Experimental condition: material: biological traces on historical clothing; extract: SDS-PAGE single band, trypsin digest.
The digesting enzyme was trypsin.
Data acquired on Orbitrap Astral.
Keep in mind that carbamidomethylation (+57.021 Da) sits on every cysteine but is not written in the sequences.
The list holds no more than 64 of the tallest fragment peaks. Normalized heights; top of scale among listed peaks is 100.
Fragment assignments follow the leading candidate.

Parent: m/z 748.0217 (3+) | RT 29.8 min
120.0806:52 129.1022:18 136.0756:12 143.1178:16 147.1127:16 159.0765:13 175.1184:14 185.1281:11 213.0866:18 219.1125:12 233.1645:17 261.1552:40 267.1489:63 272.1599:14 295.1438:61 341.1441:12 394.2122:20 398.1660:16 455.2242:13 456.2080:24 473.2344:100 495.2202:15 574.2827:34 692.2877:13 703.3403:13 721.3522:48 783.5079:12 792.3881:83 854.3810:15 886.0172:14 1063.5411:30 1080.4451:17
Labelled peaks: y1 +K at 147.1127, y2 +N at 261.1552, y4 +PD at 473.2344, y5 +T at 574.2827, y6 +F at 721.3522, y7 +A at 792.3881, y10 +TGI at 1063.5411, b2 +FF at 295.1438, b3 +V at 394.2122, b9 at 1080.4451, y1-H2O at 129.1022, y4-H2O at 455.2242, y4-NH3 at 456.2080, y6-H2O at 703.3403, a2 at 267.1489, int TG at 159.0765, int IA at 185.1281, int PD at 213.0866, int AF at 219.1125, int TGI at 272.1599, int PNE at 341.1441, int GPNE at 398.1660, immonium F at 120.0806
Rank 1: FFVGPNECEVTGIAFTPDNK (very high, 99%)
Elemental formula: C101H148N24O32S | Calculated monoisotopic mass: 2241.0412 Da | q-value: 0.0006 | Measured neutral mass: 2241.043 Da | Residues whose order the peaks leave open: G4-E9, T11-I13, P17-D18